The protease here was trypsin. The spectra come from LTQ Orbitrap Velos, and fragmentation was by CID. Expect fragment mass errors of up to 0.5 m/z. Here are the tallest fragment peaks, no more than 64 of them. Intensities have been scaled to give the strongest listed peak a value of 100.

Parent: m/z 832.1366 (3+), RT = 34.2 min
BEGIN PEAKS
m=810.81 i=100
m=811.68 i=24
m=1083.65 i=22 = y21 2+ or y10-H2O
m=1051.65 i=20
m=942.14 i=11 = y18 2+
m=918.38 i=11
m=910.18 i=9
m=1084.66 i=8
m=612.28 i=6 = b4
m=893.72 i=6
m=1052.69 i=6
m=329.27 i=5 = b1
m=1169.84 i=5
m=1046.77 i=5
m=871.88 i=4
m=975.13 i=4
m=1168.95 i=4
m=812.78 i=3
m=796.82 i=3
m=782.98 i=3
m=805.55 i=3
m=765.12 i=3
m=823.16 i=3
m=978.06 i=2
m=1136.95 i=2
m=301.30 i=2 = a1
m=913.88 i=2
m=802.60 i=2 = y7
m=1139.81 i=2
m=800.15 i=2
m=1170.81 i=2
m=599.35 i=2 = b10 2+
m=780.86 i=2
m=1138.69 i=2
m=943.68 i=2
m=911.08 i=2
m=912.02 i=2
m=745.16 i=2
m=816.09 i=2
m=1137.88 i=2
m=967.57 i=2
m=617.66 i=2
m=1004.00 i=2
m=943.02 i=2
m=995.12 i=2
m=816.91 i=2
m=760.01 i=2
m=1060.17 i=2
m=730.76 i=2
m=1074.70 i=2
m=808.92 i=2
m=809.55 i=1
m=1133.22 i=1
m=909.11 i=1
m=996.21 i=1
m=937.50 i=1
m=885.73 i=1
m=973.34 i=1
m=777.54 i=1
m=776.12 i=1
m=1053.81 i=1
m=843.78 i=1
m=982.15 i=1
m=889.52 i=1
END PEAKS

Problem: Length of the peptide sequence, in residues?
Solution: 22 residues in total.

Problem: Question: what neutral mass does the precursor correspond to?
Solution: 2493.388 Da, found by subtracting 1.00728 from the m/z and multiplying the difference by 3.

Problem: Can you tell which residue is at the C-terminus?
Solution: The residue is lysine (K).

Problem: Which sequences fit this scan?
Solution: [+229.1629]-VPADGM[+15.9949]AGPRPVVLSGPSGAGK[+229.1629] (confident)

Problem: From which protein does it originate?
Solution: Isoform 2 of Guanylate kinase (Guk1, Q64520-2), residues 17 to 38.

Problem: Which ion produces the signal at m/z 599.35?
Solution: m/z 599.35 is due to b10 2+, that is, the first 10 residues (VPADGMAGPR), charge 2+.